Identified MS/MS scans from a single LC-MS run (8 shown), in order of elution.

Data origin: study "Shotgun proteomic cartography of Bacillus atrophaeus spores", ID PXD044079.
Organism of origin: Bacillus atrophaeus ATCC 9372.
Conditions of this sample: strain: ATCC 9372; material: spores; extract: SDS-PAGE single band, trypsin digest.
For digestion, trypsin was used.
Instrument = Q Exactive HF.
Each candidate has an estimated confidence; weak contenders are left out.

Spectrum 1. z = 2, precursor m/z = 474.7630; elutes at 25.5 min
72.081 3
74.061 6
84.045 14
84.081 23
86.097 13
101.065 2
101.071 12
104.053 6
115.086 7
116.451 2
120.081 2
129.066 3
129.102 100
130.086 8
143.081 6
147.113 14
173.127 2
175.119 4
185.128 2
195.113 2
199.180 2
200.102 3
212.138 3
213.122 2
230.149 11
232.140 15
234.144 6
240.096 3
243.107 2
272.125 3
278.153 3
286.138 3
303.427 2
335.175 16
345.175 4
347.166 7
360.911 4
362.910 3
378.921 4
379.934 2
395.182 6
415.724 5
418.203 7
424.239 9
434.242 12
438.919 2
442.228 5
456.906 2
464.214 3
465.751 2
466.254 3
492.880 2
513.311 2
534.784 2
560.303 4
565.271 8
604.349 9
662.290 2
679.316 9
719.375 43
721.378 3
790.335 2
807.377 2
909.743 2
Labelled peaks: {"y1 +K": 147.113, "y2 +M": 278.153, "y3 +G": 335.175, "y4 +V": 434.242, "y6 +GI": 604.349, "y7 +D": 719.375, "y8²⁺ +K": 424.239, "b2 +TK": 230.149, "b3 +D": 345.175, "y1-H2O": 129.102, "y1-NH3": 130.086, "y8-NH3²⁺": 415.724, "b2-H2O": 212.138, "b2-NH3": 213.122, "a1": 74.061, "precursor-NH3²⁺": 466.254, "internal DGI": 286.138, "Imm-V": 72.081, "Imm-K-NH3": 84.081, "Imm-L/I": 86.097, "Imm-M": 104.053}
Putative peptide: TKDGIVGMK
Conf.: high
Probable co-eluting peptide: AAQNFADGR [z=2] - b2 143.081, y1 175.119, y2 232.140, y3 347.166, y4 418.203, y5 565.271, y6 679.316, y7 807.377

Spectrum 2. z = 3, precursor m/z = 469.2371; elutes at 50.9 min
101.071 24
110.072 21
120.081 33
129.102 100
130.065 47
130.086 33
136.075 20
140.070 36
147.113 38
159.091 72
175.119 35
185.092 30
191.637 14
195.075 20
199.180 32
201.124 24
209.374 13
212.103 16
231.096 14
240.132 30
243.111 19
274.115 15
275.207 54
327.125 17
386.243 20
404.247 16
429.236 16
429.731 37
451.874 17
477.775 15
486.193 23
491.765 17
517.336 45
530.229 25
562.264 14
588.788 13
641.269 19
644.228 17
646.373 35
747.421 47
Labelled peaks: {"y1 +K": 147.113, "y2 +K": 275.207, "y3 +E": 404.247, "y4 +I": 517.336, "y5 +E": 646.373, "y6 +T": 747.421, "y9²⁺ +DWQ": 588.788, "y1-H2O": 129.102, "y1-NH3": 130.086, "y3-H2O": 386.243, "y7-H2O²⁺": 429.236, "y7-NH3²⁺": 429.731, "b2-H2O": 212.103, "b3-H2O": 327.125, "b5-H2O": 641.269, "a1": 101.071, "internal TE": 231.096, "Imm-W": 159.091}
Putative peptide: QTDWQTEIEKK
Conf.: high

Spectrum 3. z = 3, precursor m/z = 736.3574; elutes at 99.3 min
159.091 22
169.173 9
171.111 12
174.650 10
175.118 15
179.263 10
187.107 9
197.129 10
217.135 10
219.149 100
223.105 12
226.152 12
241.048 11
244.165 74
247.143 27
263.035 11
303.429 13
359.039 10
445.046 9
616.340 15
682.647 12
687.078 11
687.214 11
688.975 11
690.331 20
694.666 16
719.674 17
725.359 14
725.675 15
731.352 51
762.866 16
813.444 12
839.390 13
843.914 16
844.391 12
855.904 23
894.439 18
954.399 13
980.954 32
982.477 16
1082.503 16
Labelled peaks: {"y2 +PK": 244.165, "y7": 839.390, "y9 +KD": 1082.503, "y13²⁺": 762.866, "y14²⁺ +W": 855.904, "y16²⁺ +SY": 980.954, "b2 +FV": 247.143, "y2-H2O": 226.152, "a2": 219.149, "internal VS": 187.107, "Imm-W": 159.091}
Putative peptide: FVSYWTNQVKDTYEAMPK
Conf.: fairly high

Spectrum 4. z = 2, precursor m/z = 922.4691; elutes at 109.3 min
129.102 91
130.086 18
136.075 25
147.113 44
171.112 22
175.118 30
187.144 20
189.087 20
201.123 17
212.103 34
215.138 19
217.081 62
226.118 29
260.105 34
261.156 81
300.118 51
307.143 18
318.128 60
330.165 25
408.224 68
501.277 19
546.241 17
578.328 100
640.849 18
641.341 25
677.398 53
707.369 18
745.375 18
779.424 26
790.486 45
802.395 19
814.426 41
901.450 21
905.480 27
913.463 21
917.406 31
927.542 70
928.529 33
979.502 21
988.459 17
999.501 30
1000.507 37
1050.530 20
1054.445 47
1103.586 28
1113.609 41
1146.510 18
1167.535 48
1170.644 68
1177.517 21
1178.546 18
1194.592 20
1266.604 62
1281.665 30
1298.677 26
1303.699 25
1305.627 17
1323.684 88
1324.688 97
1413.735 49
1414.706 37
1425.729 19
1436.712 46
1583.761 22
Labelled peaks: {"y1 +K": 147.113, "y2 +N": 261.156, "y3 +F": 408.224, "y5 +GL": 578.328, "y6 +V": 677.398, "y7 +L": 790.486, "y8 +H": 927.542, "y9 +W": 1113.609, "y10 +G": 1170.644, "y11 +Q": 1298.677, "y12 +D": 1413.735, "y12²⁺": 707.369, "y14²⁺ +TL": 814.426, "b2 +SE": 217.081, "b3 +T": 318.128, "b5 +LD": 546.241, "b8 +QGW": 917.406, "b9 +H": 1054.445, "b10 +L": 1167.535, "b11 +V": 1266.604, "b13 +GL": 1436.712, "b14 +F": 1583.761, "y1-H2O": 129.102, "y1-NH3": 130.086, "y11-NH3": 1281.665, "y11-NH3²⁺": 641.341, "b3-H2O": 300.118, "b12-H2O": 1305.627, "a2": 189.087, "precursor-H2O²⁺": 913.463, "internal GL": 171.112, "internal TL-CO": 187.144, "internal TL": 215.138, "internal TLD": 330.165}
Putative peptide: SETLDQGWHLVGLFNK
Conf.: high

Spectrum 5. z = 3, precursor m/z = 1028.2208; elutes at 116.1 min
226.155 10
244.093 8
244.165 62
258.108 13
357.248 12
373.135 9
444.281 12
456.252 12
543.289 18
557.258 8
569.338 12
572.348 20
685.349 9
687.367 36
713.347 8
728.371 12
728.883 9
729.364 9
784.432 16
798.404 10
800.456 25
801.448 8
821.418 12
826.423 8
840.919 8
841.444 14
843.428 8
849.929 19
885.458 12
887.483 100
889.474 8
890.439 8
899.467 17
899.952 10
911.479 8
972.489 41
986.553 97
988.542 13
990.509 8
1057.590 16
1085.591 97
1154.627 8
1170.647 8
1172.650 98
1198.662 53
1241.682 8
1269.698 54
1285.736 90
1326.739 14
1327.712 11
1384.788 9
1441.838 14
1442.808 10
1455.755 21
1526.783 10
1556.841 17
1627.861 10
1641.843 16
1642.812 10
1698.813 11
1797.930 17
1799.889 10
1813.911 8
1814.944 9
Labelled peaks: {"y2 +PK": 244.165, "y3 +L": 357.248, "y4 +S": 444.281, "y5 +Q": 572.348, "y6 +D": 687.367, "y7 +I": 800.456, "y8 +S": 887.483, "y9 +V": 986.553, "y11 +SV": 1172.650, "y12 +L": 1285.736, "y13 +V": 1384.788, "y14 +G": 1441.838, "y15 +D": 1556.841, "y16 +A": 1627.861, "b4": 456.252, "b5 +L": 569.338, "b7 +SQ": 784.432, "b8 +G": 841.444, "b9 +M": 972.489, "b10 +I": 1085.591, "b10²⁺": 543.289, "b11 +L": 1198.662, "b12 +A": 1269.698, "b13 +G": 1326.739, "b14 +E": 1455.755, "b14²⁺": 728.371, "b15 +A": 1526.783, "b16 +D": 1641.843, "b16²⁺": 821.418, "b17²⁺ +G": 849.929, "b18 +V": 1797.930, "b18²⁺": 899.467, "y2-H2O": 226.155, "y11-H2O": 1154.627, "b17-H2O²⁺": 840.919, "b18-H2O²⁺": 890.439, "b20-H2O²⁺": 990.509, "internal DQ": 244.093, "internal AGE": 258.108, "internal GEAD": 373.135}
Putative peptide: LRGELSQGMILAGEADGVLSVVSIDQSLPK
Conf.: high

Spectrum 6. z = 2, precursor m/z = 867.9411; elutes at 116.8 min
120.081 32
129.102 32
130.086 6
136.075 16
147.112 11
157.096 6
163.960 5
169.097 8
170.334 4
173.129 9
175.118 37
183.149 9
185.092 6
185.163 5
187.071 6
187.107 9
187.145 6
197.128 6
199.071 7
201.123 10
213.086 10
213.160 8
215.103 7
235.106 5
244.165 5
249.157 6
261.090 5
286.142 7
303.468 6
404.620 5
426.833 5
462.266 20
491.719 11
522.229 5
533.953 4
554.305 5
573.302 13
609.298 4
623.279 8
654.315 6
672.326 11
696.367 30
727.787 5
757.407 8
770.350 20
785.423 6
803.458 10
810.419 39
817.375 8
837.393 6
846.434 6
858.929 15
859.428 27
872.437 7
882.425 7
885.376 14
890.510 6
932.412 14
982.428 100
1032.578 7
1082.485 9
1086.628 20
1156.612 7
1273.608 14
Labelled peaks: {"y1 +R": 175.118, "y4 +TSV": 462.266, "y7 +LVE": 803.458, "y12²⁺": 696.367, "y14²⁺ +VE": 810.419, "b2 +DV": 215.103, "b8": 932.412, "b11 +LVE": 1273.608, "y5-H2O": 573.302, "a2": 187.107, "precursor-H2O²⁺": 858.929, "precursor-NH3²⁺": 859.428}
Putative peptide: DVESMVRDLVETSVR
Conf.: high

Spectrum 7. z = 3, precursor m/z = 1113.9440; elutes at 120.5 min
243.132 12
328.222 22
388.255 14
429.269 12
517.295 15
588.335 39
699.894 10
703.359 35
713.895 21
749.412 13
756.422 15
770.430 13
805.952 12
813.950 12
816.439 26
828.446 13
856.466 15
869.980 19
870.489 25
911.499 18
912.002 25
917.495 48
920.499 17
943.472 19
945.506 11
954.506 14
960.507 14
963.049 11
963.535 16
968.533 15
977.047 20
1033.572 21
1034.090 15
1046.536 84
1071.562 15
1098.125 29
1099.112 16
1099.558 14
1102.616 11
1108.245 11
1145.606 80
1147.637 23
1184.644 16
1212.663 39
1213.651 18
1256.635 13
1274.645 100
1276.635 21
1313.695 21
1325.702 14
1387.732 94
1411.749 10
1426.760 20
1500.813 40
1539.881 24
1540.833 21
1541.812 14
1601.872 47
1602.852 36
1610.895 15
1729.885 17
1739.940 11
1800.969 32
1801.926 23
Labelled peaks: {"y3 +QIK": 388.255, "y4 +E": 517.295, "y5 +A": 588.335, "y6 +D": 703.359, "y7 +L": 816.439, "y8 +T": 917.495, "y9 +E": 1046.536, "y10 +V": 1145.606, "y11 +E": 1274.645, "y12 +L": 1387.732, "y13 +L": 1500.813, "y14 +T": 1601.872, "y16 +AQ": 1800.969, "b3 +TIL": 328.222, "b4 +T": 429.269, "b7 +ENR": 828.446, "b8 +D": 943.472, "b9 +K": 1071.562, "b10 +L": 1184.644, "b11 +E": 1313.695, "b12²⁺ +L": 713.895, "b13 +I": 1539.881, "b13²⁺": 770.430, "b14 +A": 1610.895, "b14²⁺": 805.952, "b15²⁺ +Q": 869.980, "b16²⁺ +T": 920.499, "b17²⁺ +L": 977.047, "b19²⁺ +LE": 1098.125, "b20²⁺ +V": 1147.637, "b27²⁺": 1540.833, "y11-H2O": 1256.635, "y15-H2O²⁺": 856.466, "b16-H2O²⁺": 911.499, "b16-NH3²⁺": 912.002, "b17-NH3²⁺": 968.533, "internal LE": 243.132}
Putative peptide: TILTENRDKLELIAQTLLEVETLDAEQIK
Conf.: high

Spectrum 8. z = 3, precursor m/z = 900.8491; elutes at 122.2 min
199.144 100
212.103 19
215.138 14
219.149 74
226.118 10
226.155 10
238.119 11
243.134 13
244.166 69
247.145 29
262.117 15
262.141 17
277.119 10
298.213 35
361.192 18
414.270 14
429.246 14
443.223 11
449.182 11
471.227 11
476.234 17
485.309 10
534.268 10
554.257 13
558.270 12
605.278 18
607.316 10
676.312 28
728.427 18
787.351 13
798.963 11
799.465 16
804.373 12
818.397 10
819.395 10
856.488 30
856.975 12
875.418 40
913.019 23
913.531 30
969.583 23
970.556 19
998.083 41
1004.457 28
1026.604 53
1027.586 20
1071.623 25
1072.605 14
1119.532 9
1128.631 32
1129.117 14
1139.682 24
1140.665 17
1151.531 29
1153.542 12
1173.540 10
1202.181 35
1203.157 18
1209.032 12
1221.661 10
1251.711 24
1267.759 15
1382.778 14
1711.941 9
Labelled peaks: {"y2 +PK": 244.166, "y4 +GL": 414.270, "y5 +A": 485.309, "y8 +GSV": 728.427, "y9 +Q": 856.488, "y10 +L": 969.583, "y11 +G": 1026.604, "y12 +L": 1139.682, "y13 +K": 1267.759, "y14 +D": 1382.778, "y16²⁺ +TL": 798.963, "y17 +D": 1711.941, "y18²⁺ +L": 913.019, "y20²⁺ +GI": 998.083, "y21²⁺ +F": 1071.623, "y22²⁺ +N": 1128.631, "y23²⁺ +F": 1202.181, "y24²⁺ +V": 1251.711, "b2 +VV": 199.144, "b3 +V": 298.213, "y2-H2O": 226.155, "internal TL": 215.138, "internal VF-CO": 219.149, "internal VF": 247.145, "internal FN": 262.117, "y16²⁺ iso1": 799.465}
Putative peptide: VVVFNFGILDTLDKLGLQGSVAGLPK
Conf.: high